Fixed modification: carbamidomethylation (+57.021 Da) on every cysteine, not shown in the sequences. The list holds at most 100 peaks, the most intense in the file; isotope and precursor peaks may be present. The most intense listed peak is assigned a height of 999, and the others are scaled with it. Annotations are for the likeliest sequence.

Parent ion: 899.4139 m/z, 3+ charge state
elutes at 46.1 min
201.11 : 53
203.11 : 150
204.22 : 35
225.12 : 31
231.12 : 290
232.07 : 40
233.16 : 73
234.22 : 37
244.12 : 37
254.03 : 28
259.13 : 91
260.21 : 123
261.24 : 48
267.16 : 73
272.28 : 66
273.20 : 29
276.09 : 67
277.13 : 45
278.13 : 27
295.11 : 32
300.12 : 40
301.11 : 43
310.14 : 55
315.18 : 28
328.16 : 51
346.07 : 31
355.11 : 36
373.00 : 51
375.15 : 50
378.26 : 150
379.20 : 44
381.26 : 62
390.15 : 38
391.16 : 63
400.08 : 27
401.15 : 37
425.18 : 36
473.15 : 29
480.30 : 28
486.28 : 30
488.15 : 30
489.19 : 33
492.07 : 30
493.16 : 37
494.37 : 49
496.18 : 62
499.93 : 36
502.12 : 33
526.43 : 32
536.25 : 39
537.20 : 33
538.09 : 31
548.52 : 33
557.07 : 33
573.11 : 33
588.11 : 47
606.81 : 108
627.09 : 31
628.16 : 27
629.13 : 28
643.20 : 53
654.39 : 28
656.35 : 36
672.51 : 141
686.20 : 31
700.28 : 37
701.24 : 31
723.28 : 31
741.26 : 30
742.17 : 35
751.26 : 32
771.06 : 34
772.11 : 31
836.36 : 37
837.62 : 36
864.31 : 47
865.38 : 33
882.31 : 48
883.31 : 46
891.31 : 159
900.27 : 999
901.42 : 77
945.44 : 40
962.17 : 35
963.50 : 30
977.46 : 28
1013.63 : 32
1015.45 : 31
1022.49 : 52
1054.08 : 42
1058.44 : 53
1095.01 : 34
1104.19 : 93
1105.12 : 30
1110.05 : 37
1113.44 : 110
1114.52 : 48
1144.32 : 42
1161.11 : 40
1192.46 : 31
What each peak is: 310.14 [y2], 381.26 [y3], 496.18 [y4], 643.20 [y5], 1015.45 [y8], 1144.32 [y9], 231.12 [b2], 378.26 [b3], 654.39 [b5], 499.93 [b8++], 1113.44 [b9], 963.50 [b16++], 473.15 [b4-H2O], 203.11 [a2], 379.20 [b3 isotope], 1114.52 [b9 isotope]
Rank 1: TEFLYMGRDQLPTEDEQFDAYK
Conf.: high
Next best: nothing close
Modified residues: none
Calculated mass: 2695.2112 Da
Intensity explained: 21%
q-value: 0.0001
From protein: Phosphoenolpyruvate-protein phosphotransferase (ptsI, P08838)
Protein positions: 297-318
Observed mass: 2695.220 Da
Order not shown by the fragments: T1-E2, L4-Y5, M6-R8, Q10-T13, D15-E16, Y21-K22

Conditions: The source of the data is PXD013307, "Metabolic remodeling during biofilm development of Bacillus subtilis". The origin of the sample is Bacillus subtilis subsp. subtilis NCIB 3610 = ATCC 6051 = DSM 10. Experimental condition: strain: NCIB 3610; material: pellicle biofilm cells; time: 28 h. Proteolysis: trypsin. Fragmentation = HCD. Fragment m/z values are accurate only to about 0.5.